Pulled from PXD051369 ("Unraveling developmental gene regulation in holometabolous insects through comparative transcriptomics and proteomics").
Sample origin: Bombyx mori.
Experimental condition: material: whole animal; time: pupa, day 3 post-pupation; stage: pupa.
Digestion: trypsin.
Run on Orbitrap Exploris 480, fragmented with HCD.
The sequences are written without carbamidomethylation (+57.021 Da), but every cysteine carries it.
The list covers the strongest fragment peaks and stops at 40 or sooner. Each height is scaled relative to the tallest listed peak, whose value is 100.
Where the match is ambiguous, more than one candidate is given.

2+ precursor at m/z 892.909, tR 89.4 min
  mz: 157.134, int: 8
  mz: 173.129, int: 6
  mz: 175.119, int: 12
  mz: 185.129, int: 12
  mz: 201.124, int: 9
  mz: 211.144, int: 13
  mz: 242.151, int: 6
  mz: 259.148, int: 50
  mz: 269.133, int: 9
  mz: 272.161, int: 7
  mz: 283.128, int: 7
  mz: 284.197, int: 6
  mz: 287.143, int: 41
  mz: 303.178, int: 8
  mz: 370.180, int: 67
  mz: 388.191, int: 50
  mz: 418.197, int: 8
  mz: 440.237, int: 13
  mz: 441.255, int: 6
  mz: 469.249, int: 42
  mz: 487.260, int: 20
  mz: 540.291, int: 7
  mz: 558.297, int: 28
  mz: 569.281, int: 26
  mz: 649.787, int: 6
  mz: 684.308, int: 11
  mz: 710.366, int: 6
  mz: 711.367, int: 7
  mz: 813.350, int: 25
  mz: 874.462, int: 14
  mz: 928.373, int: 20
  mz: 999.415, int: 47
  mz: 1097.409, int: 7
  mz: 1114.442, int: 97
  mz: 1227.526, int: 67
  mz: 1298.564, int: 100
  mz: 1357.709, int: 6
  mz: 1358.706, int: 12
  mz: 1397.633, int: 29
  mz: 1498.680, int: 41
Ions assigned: 157.134 [internal AI-CO], 173.129 [internal TV-CO], 175.119 [y1], 185.129 [internal AI], 201.124 [internal TV], 259.148 [a2], 269.133 [b2-H2O], 272.161 [internal TVA], 284.197 [internal VAI], 287.143 [b2], 303.178 [y2], 370.180 [b3-H2O], 388.191 [b3], 440.237 [y3], 469.249 [b4-H2O], 487.260 [b4], 540.291 [b5-H2O], 558.297 [b5], 569.281 [y4], 649.787 [y11++], 684.308 [y5], 813.350 [y6], 928.373 [y7], 999.415 [y8], 1097.409 [y9-NH3], 1114.442 [y9], 1227.526 [y10], 1298.564 [y11], 1397.633 [y12], 1498.680 [y13]
Rank 1: (ac)-IMTVAIDADEDEHQR
Match probability: 75%
Other contenders: none